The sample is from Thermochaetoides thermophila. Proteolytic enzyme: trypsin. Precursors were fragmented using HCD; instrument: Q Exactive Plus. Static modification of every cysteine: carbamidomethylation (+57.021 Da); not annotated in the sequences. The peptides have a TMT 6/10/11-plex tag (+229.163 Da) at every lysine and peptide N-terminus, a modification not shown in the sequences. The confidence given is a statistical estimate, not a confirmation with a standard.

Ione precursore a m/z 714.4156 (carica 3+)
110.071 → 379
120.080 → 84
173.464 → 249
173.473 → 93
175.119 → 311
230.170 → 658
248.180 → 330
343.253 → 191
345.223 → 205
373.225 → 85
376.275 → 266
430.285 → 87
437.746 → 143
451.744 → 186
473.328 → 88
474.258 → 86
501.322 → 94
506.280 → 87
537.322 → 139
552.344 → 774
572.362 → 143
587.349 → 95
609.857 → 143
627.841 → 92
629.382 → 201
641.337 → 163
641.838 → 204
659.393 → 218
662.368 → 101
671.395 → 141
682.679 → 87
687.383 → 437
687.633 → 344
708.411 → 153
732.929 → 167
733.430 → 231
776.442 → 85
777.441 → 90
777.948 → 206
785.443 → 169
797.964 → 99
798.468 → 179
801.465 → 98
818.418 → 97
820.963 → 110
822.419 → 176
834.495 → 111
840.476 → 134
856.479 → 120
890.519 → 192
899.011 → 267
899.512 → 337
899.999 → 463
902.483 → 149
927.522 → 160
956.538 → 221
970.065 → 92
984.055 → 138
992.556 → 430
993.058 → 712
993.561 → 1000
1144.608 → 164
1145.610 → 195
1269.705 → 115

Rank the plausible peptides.
LSAAGPNVEKELEGLR (prob. 0.99)

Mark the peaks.
175.119,y1
345.223,y3
587.349,y5
537.322,y7++
708.411,y10++
785.443,y12++
820.963,y13++
856.479,y14++
899.999,y15++
343.253,b1
430.285,b2
501.322,b3
572.362,b4
629.382,b5
840.476,b7
777.948,b11++
834.495,b12++
899.011,b13++
927.522,b14++
984.055,b15++
776.442,y12-H2O++
473.328,a3
230.170,intact tag
899.512,b13++ isotope

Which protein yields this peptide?
Ubiquitin carboxyl-terminal hydrolase-like protein (CTHT_0026420, G0S6J3, Chaetomium thermophilum), residues 994 to 1009.